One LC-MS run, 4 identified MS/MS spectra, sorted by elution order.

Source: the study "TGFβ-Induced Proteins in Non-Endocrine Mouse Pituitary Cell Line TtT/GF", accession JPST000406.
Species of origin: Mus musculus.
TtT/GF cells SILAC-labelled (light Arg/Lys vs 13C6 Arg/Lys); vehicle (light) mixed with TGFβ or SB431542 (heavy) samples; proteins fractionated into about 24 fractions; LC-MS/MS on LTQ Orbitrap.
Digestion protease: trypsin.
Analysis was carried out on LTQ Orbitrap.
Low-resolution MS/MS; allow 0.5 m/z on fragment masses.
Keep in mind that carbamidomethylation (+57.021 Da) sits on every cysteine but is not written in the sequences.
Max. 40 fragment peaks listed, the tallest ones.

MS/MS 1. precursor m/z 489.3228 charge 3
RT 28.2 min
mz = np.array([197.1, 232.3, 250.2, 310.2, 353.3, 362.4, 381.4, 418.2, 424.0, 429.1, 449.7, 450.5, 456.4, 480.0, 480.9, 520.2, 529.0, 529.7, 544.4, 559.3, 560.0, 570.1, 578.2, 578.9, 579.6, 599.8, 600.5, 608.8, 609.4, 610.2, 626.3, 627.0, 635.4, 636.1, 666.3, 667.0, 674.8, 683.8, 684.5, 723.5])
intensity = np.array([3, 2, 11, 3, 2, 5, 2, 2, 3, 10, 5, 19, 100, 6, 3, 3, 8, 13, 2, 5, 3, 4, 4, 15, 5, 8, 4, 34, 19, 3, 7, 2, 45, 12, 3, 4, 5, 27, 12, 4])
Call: VPLVAEK(+6)PLK(+6)EPK(+6), 99%
Identified fragments:
b2	197.1
y2	250.2
b3	310.2
y7^2	429.1
y12-H2O^3	450.5
y12^3	456.4
y9^2	529.7
b10^2	544.4
y10^2	578.9
b11-H2O^2	599.8
b11^2	608.8
b6 or y5-NH3	609.4
y11^2	635.4
y12^2	683.8
y6	723.5

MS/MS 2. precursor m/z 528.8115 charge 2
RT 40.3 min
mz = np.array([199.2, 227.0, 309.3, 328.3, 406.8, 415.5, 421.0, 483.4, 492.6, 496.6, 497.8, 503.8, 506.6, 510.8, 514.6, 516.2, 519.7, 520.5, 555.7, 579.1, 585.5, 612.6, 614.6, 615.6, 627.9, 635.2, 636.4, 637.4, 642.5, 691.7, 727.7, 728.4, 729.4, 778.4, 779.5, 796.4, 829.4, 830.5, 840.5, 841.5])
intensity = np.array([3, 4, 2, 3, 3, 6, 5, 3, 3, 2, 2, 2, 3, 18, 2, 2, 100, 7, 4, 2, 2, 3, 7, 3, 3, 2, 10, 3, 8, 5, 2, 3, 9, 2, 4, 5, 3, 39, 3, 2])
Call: LLTSGYLQR(+6), 99%
Identified fragments:
a2	199.2
y2	309.3
b3	328.3
p-H2O^2	519.7
y4	585.5
y5	642.5
y6	729.4
y7	830.5

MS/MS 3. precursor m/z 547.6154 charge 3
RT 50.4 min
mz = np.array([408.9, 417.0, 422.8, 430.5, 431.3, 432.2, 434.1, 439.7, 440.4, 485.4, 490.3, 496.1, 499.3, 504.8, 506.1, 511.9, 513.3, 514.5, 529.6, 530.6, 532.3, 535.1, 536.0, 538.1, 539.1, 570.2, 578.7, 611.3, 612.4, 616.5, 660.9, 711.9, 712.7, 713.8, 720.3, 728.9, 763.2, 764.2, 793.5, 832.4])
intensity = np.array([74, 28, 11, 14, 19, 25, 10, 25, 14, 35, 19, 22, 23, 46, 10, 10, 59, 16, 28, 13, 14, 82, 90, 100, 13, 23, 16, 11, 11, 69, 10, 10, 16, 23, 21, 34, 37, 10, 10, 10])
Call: AITHLNNNFMFGQK(+6), 99%
Identified fragments:
y4	485.4
b9^2	513.3
b10^2	578.7
y5	616.5
y12^2	728.9
y6	763.2
y6 isotope	764.2

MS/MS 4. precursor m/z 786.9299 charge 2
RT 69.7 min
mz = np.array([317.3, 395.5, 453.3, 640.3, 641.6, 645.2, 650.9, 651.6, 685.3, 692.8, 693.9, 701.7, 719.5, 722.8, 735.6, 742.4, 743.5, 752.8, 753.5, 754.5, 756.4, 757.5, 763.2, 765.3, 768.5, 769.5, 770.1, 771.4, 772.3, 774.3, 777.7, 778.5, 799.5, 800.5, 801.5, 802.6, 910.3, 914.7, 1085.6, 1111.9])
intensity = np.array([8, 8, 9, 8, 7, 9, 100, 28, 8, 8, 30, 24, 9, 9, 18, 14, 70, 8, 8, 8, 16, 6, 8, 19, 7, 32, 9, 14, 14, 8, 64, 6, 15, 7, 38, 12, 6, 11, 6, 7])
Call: GLTPTGMLPSGVLSGGK via the M+1 peak, 90%
Identified fragments:
b7-H2O	640.3
y14^2	650.9
y15^2	701.7
b8-H2O	753.5
b8	771.4
p-H2O^2	777.7
y9	801.5
y9 isotope	802.6
y10	914.7
y12-NH3	1085.6